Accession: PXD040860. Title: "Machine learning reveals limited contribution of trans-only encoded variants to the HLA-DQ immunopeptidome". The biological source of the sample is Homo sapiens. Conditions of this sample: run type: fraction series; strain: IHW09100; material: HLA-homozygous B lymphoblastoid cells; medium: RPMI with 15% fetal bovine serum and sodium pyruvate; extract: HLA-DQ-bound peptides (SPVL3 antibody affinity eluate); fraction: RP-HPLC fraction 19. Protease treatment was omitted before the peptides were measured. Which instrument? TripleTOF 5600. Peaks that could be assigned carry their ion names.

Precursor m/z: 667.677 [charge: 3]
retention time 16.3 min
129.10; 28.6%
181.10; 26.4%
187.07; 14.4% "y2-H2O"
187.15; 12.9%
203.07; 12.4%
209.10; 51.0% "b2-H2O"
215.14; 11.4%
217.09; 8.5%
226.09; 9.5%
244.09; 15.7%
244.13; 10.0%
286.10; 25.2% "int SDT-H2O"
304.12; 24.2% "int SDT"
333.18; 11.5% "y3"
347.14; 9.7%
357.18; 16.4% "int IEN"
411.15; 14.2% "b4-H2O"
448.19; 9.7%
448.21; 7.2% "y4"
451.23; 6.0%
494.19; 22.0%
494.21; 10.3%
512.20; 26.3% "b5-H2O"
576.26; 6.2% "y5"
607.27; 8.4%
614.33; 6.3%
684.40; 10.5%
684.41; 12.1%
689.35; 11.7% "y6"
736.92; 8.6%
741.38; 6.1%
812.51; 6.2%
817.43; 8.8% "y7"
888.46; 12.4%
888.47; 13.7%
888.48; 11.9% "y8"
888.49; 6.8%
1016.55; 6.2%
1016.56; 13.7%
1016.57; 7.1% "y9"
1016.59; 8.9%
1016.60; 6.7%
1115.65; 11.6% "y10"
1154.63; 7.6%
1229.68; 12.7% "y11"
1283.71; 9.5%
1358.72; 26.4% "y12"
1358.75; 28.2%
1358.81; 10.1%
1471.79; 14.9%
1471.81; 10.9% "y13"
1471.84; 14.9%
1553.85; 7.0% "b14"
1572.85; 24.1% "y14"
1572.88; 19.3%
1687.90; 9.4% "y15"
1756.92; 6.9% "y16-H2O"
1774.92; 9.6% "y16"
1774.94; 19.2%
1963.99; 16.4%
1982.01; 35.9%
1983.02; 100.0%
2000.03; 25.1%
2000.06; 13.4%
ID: EPSDTIENVKAKIQDKEG (high, 99%)
PTMs: none; Formula: C84H141N23O33; Share of listed intensity explained: 36%; Bonds covered: 14 of 17; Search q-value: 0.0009; Observed mass: 2000.009 Da; Stretches of unproven order: E1-P2, K16-G18